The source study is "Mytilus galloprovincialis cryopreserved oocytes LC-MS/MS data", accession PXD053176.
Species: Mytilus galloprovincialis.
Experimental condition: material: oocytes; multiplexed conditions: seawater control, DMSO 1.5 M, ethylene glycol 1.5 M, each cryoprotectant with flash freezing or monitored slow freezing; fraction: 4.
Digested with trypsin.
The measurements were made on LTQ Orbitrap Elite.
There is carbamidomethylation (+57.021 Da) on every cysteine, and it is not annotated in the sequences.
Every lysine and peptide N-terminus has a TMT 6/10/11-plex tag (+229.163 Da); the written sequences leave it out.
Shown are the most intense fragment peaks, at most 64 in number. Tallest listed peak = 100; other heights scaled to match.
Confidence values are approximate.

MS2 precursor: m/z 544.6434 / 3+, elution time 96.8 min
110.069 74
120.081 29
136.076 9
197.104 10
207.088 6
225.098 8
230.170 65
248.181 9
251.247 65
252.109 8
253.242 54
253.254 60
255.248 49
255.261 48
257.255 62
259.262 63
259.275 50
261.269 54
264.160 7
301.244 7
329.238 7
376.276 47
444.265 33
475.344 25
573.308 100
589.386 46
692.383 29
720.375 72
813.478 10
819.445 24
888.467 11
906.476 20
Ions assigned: {"y1 +K": 376.276, "y2 +V": 475.344, "y3 +N": 589.386, "y5 +SH": 813.478, "b1 +V": 329.238, "b2 +D": 444.265, "b3 +E": 573.308, "b4 +F": 720.375, "b5 +V": 819.445, "b6 +S": 906.476, "b6-H2O": 888.467, "a1": 301.244, "a4": 692.383, "internal SH-CO": 197.104, "internal SH-H2O": 207.088, "internal SH": 225.098, "internal HN": 252.109, "imm H": 110.069, "imm F": 120.081, "tag ion": 230.170}
Best match: VDEFVSHNVK (prob. 0.99)
Calculated monoisotopic mass: 1630.9085 Da
Error: -0.0 ppm
Share of listed intensity explained: 54%
Bonds covered: 9 of 9
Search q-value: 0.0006
Precursor neutral mass: 1630.908 Da
Residues the ladder does not order: none